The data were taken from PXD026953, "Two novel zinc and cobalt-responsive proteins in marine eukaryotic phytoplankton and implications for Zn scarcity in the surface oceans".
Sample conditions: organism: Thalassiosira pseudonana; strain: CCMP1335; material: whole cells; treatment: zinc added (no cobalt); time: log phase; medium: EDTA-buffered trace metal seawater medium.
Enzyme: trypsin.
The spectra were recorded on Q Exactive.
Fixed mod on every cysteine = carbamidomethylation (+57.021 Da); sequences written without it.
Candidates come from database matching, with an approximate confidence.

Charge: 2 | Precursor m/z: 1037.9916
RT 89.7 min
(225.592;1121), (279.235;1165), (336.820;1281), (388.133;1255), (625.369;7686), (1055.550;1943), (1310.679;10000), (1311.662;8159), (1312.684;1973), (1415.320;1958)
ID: MVEEEFPSAGASSGAPPAAAAK
Confidence: about even, 60%
Other candidates: none close
Measured neutral mass: 2073.969 Da
Peaks accounted for: {"388.133": "internal EEE", "625.369": "y7", "1055.550": "y13", "1310.679": "y16"}